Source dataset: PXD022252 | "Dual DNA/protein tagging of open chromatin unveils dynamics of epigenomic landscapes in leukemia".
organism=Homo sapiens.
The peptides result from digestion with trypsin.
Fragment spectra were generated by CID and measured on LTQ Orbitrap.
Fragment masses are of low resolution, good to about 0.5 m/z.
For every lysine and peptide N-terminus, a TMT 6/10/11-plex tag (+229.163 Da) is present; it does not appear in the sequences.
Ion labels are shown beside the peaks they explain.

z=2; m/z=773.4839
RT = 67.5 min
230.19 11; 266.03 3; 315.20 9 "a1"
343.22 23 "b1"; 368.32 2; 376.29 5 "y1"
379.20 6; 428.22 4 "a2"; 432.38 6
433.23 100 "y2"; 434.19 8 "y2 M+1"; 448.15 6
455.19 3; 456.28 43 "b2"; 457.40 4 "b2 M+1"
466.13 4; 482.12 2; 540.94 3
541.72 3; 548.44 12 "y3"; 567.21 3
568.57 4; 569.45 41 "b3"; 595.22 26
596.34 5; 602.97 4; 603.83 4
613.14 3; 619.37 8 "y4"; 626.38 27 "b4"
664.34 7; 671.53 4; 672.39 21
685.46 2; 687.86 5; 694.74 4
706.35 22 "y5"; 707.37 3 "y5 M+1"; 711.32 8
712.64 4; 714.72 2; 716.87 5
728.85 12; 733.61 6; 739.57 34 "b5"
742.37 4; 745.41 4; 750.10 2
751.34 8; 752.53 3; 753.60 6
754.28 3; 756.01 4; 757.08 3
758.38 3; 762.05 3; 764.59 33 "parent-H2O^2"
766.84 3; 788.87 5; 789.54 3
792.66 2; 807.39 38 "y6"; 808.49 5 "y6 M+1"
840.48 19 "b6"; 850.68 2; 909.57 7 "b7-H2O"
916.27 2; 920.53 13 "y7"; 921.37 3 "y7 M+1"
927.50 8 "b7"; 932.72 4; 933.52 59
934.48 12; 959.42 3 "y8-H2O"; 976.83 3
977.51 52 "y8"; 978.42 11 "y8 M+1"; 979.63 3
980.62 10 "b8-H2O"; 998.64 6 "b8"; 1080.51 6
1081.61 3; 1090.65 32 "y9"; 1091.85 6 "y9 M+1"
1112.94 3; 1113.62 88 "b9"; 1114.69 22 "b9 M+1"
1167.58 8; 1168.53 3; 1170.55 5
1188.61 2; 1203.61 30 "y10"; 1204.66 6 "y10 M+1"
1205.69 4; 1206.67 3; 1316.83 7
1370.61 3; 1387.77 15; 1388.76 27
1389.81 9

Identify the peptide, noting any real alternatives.
LLLGLTSADGK (confidence 99%)

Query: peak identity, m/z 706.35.
The peak at m/z 706.35 is assigned to y5, which represents the last 5 residues (SADGK), charge 1+.

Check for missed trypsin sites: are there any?
Missed cleavages: none.

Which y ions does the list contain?
y1, y2, y3, y4, y5, y6, y7, y8, y9 and y10.